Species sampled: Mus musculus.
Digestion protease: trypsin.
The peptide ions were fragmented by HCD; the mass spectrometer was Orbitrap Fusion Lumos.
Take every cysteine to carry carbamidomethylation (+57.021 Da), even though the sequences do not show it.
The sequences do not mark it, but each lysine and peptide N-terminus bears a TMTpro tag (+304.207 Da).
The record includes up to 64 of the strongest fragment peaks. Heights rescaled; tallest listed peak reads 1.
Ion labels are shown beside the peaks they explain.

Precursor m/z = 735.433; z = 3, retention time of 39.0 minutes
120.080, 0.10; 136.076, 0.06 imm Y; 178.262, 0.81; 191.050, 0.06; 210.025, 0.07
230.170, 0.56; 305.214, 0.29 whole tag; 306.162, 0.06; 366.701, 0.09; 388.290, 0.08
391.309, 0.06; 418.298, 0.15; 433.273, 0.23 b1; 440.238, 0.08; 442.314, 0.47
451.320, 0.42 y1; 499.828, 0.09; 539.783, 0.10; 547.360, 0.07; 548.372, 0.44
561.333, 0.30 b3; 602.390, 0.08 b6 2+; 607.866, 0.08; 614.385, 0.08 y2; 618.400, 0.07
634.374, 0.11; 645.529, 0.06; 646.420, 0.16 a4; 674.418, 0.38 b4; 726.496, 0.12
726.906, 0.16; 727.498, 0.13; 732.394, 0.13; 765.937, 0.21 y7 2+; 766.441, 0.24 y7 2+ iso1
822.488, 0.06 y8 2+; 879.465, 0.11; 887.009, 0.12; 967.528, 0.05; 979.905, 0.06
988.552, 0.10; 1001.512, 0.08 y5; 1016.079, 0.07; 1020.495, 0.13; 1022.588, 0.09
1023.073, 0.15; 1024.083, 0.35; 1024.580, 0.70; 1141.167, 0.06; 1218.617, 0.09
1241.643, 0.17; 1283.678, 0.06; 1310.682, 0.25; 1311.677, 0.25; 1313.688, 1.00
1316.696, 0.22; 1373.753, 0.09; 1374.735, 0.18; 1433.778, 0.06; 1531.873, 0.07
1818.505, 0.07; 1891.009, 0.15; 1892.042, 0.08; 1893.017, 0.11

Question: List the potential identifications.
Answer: QAGIPKEEEYK
Estimated confidence: 99%

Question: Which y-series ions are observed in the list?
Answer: y1, y2, y5, y7 and y8.

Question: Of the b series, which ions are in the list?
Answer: b1, b3, b4 and b6.

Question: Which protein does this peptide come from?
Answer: Trafficking protein particle complex subunit 1 (Trappc1, Q5NCF2), residues 26 to 36.